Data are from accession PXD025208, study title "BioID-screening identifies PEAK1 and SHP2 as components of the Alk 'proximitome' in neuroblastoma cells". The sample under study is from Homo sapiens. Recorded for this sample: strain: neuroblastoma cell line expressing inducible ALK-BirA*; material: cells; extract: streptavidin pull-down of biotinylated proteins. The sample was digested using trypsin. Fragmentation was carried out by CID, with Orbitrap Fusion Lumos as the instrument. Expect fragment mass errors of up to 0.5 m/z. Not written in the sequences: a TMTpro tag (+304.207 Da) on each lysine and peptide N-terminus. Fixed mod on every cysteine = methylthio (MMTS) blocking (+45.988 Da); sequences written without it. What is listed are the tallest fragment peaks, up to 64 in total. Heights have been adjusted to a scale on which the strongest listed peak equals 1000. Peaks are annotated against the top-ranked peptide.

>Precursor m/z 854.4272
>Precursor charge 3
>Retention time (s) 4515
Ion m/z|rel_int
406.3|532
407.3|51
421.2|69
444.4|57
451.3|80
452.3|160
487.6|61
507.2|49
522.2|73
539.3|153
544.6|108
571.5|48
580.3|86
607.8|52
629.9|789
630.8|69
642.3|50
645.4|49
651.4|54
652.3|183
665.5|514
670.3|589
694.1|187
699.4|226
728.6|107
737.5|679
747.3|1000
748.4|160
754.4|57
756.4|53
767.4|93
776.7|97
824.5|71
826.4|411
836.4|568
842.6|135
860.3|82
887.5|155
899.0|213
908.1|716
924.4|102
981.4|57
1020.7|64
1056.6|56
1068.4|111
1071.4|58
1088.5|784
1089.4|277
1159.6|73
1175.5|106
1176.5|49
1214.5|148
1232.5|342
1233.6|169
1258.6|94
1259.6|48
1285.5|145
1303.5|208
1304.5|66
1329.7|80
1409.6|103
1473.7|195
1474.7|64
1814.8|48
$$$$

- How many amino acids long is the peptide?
  23 residues long.

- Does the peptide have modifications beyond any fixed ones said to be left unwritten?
  No modification to report.

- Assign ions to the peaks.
  421.2 -> y3+ | 522.2 -> y4+ | 747.3 -> y7+ | 860.3 -> y8+ | 1088.5 -> y10+ | 1175.5 -> y11+ | 1232.5 -> y12+ | 1303.5 -> y13+ | 652.3 -> y13++ | 981.4 -> y20++ | 406.3 -> b1+ | 699.4 -> b4+ | 756.4 -> b5+ | 887.5 -> b6+ | 1159.6 -> b9+ | 1258.6 -> b10+ | 629.9 -> b10++ | 1329.7 -> b11+ | 665.5 -> b11++ | 694.1 -> b12++ | 1473.7 -> b13+ | 737.5 -> b13++ | 1814.8 -> b16+ | 908.1 -> b16++ | 1020.7 -> b19++ | 1214.5 -> y12-H2O+ | 607.8 -> y12-H2O++ | 1285.5 -> y13-H2O+ | 728.6 -> b13-H2O++ | 842.6 -> b15-H2O++ | 899.0 -> b16-H2O++ | 407.3 -> b1+ isotope | 748.4 -> y7+ isotope | 1089.4 -> y10+ isotope | 1176.5 -> y11+ isotope | 1233.6 -> y12+ isotope | 1259.6 -> b10+ isotope | 1304.5 -> y13+ isotope | 1474.7 -> b13+ isotope

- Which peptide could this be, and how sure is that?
  TPPVGMSGQVAGSPMLPGATCPR [firm, 99%]

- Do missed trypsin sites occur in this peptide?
  No missed cleavages.